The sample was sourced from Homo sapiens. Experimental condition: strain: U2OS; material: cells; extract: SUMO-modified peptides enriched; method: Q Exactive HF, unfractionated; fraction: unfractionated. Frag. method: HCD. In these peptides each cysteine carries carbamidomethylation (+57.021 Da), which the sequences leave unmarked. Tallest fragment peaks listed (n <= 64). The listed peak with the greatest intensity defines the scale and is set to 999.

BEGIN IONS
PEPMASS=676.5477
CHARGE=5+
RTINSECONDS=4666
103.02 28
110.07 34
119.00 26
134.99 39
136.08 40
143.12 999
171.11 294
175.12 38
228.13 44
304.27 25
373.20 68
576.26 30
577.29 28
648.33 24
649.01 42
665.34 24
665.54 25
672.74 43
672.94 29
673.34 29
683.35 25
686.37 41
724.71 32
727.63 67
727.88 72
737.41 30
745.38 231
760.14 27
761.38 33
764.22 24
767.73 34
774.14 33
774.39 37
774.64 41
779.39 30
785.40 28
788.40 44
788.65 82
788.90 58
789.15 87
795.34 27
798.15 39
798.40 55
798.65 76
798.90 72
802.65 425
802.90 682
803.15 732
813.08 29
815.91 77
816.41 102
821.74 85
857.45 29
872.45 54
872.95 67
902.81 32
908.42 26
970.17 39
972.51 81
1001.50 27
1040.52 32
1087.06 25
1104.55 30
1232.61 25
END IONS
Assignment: GLGGGEGGSHGVIQDLSILHQHVQQQPAQHHR via the M+1 peak - 90%
Chemical formula: C143H225N51O45
Share of listed intensity explained: 41%
Bonds covered: 14 of 31
Source protein: Zinc finger protein 281 (ZNF281, Q9Y2X9)
Measured neutral mass: 3377.702 Da (M+1 peak)
Residues the ladder does not order: G1-L2, G4-S9, H10-Q14, S17-I18, H20-Q21, H22-Q24, Q29-H31
Matched peaks:
175.12: y1
577.29: y4
648.33: y5
745.38: y6
373.20: y6 2+
1001.50: y8
683.35: y11 2+
815.91: y13 2+
872.45: y14 2+
972.51: y16 2+
686.37: y17 3+
724.71: y18 3+
902.81: y23 3+
171.11: b2
228.13: b3
143.12: a2
672.74: parent-H2O 5+
672.94: parent-NH3 5+
110.07: immonium H
816.41: y13 2+ iso1
872.95: y14 2+ iso1